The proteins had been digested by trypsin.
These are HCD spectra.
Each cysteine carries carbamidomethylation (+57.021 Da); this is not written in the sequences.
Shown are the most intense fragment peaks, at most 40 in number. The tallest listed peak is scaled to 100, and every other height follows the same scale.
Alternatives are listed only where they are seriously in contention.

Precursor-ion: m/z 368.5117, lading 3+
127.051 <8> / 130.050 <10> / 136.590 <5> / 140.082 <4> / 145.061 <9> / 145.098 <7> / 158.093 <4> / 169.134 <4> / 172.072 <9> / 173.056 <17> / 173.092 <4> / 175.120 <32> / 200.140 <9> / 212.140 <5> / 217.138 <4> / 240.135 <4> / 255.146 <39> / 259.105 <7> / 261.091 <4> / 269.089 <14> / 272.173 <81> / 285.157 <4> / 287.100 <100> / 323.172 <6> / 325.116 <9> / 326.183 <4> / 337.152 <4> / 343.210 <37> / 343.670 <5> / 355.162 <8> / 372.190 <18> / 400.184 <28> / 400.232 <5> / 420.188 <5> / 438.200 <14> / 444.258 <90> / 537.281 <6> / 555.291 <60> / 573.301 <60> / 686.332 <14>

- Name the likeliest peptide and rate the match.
  DGNLMETAPR [0.99]

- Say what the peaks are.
  136.59 y2++, 145.06 a2, 145.10 int. TA-CO, 158.09 y1-NH3, 172.07 int. GN, 173.06 b2, 173.09 int. TA, 175.12 y1, 255.15 y2-NH3, 259.11 a3, 261.09 int. ME, 269.09 b3-H2O, 272.17 y2, 285.16 int. GNL, 287.10 b3, 326.18 y3-NH3, 343.21 y3, 343.67 y6-H2O++, 372.19 a4, 400.18 b4, 444.26 y4, 555.29 y5-H2O, 573.30 y5, 686.33 y6-H2O

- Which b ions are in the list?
  b2, b3 and b4.

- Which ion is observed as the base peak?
  m/z 287.100 is due to b3, that is, the first 3 residues (DGN), charge 1+.